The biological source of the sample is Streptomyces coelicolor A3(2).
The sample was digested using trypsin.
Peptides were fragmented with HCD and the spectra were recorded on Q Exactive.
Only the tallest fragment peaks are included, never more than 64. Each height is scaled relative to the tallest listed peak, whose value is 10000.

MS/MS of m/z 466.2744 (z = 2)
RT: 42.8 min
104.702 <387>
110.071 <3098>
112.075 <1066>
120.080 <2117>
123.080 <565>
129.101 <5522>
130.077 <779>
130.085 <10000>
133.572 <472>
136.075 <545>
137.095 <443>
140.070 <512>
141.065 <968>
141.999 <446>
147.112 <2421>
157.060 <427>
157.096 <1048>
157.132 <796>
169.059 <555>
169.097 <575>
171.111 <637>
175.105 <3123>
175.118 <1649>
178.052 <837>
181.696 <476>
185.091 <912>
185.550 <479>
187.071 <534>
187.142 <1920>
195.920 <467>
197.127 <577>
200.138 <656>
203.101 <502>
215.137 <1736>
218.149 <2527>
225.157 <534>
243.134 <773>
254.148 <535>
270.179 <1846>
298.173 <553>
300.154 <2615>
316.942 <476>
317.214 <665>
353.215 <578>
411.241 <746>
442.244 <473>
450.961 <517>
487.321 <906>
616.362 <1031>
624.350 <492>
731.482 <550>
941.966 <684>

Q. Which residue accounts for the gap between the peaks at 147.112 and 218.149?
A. Spacing 71.037 -> alanine (A), residue mass 71.037.

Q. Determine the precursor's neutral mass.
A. Applying (m/z − 1.00728) × 2 yields 930.534 Da.

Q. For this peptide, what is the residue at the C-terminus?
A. Lysine (K).

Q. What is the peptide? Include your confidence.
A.
- TTLEGLVAK | very strong

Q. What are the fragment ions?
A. 130.09: y1-NH3 | 129.10: y1-H2O | 175.11: a2 | 300.15: int(LEG) | 218.15: y2 | 147.11: y1 | 270.18: int(GLV) | 616.36: y6 | 185.09: b2-H2O | 487.32: y5 | 317.21: y3 | 200.14: y2-H2O | 298.17: b3-H2O | 203.10: b2

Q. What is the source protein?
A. Regulatory protein (SCO0608, Q9RJN6), residues 245 to 253.